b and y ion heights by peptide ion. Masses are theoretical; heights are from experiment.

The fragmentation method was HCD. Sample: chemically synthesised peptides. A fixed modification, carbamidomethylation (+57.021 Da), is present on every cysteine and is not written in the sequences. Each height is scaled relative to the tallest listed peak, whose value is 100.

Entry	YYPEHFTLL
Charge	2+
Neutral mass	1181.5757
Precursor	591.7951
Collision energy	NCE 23
132.102 <9> <y1+>;
245.186 <7> <y2+>;
327.134 <33> <b2+>;
346.234 <1> <y3+>;
428.732 <27> <y7++>;
469.706 <3> <b7++>;
493.302 <1> <y4+>;
510.263 <3> <y8++>;
526.248 <4> <b8++>;
630.361 <3> <y5+>;
690.288 <1> <b5+>;
759.404 <1> <y6+>;
837.357 <2> <b6+>;
856.456 <100> <y7+>;
938.404 <10> <b7+>;
1019.520 <3> <y8+>;
1051.488 <9> <b8+>
END

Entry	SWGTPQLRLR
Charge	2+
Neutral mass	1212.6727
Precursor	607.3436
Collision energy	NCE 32
175.119 <83> <y1+>;
274.119 <100> <b2+>;
288.203 <16> <y2+>;
331.140 <36> <b3+>;
391.753 <57> <y6++>;
432.188 <22> <b4+>;
442.277 <15> <y7++>;
444.304 <6> <y3+>;
470.788 <29> <y8++>;
557.388 <3> <y4+>;
563.828 <26> <y9++>;
685.447 <3> <y5+>;
782.500 <54> <y6+>;
926.484 <12> <b8+>;
940.569 <32> <y8+>;
1039.568 <21> <b9+>
END

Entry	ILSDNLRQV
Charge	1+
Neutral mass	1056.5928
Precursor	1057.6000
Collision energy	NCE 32
402.246 <6> <y3+>;
515.330 <7> <y4+>;
543.277 <12> <b5+>;
629.373 <100> <y5+>;
656.361 <7> <b6+>;
812.462 <32> <b7+>;
831.432 <4> <y7+>;
940.521 <11> <b8+>
END

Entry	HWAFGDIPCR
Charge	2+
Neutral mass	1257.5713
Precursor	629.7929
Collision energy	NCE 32
175.119 <26> <y1+>;
324.146 <67> <b2+>;
395.183 <10> <b3+>;
432.202 <25> <y3+>;
542.251 <4> <b4+>;
545.286 <49> <y4+>;
660.313 <3> <y5+>;
714.299 <6> <b6+>;
717.335 <17> <y6+>;
827.383 <5> <b7+>;
864.403 <36> <y7+>;
935.440 <100> <y8+>;
1121.520 <43> <y9+>
END

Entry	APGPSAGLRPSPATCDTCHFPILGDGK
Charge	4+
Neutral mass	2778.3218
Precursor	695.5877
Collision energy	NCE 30
147.113 <17> <y1+>;
169.097 <38> <b2+>;
204.134 <60> <y2+>;
226.119 <19> <b3+>;
319.161 <5> <y3+>;
350.205 <3> <y7++>;
376.183 <23> <y4+>;
410.203 <3> <b5+>;
489.267 <21> <y5+>;
492.269 <10> <y9++>;
496.270 <10> <b11++>;
572.284 <4> <y10++>;
622.808 <17> <y11++>;
630.838 <3> <b14++>;
645.293 <11> <b19+++>;
651.346 <3> <b8+>;
680.322 <15> <y12++>;
694.316 <8> <b20+++>;
699.404 <100> <y7+>;
760.337 <4> <y13++>;
764.361 <8> <b22+++>;
767.037 <15> <y21+++>;
768.367 <16> <b16++>;
790.716 <13> <y22+++>;
810.861 <4> <y14++>;
818.891 <4> <b17++>;
819.727 <21> <y23+++>;
821.063 <9> <b24+++>;
846.472 <29> <y8+>;
852.077 <34> <y24+++>;
859.406 <14> <b25+++>;
871.085 <74> <y25+++>;
903.435 <13> <y26+++>;
983.531 <11> <y9+>;
986.948 <4> <y18++>
END